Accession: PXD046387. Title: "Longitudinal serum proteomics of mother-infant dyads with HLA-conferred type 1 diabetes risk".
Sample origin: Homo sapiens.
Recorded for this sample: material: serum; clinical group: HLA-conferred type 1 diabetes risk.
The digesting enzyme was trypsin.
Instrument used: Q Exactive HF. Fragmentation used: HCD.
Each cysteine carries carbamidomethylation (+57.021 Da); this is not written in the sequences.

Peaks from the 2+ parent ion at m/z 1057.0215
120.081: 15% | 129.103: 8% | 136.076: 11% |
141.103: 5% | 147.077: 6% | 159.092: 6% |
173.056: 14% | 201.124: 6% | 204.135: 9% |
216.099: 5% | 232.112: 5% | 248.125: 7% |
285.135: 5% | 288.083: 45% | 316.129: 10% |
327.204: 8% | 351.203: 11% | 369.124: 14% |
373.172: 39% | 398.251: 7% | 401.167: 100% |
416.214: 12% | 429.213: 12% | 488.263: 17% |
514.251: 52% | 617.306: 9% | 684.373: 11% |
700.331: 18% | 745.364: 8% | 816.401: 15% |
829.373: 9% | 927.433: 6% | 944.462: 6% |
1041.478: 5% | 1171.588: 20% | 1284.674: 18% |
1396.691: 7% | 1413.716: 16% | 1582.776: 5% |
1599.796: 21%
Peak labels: 120.081 (imm. F); 129.103 (y1-H2O); 159.092 (imm. W); 173.056 (b1); 204.135 (y2); 285.135 (internal HF); 288.083 (b2); 316.129 (internal WE); 351.203 (y3); 373.172 (a3); 401.167 (b3); 429.213 (internal IWE); 488.263 (y4); 514.251 (b4); 617.306 (y5); 700.331 (b5); 745.364 (y6); 816.401 (y7); 829.373 (b6); 927.433 (y8-NH3); 944.462 (y8); 1041.478 (y9-NH3); 1171.588 (y10); 1284.674 (y11); 1396.691 (y12-NH3); 1413.716 (y12); 1582.776 (y13-NH3); 1599.796 (y13)
Peptide matches: {"[Carbamyl]-EDLIWELLNQAQEHFGK": 0.90}
Modified residues: carbamylation on the N-terminus | Monoisotopic mass: 2112.0276 Da | From protein: Serotransferrin (TF, P02787) | Position in protein: 279-295 | Protein's organism: Homo sapiens | Precursor neutral mass: 2112.028 Da | Residues the ladder does not order: L8-N9, G16-K17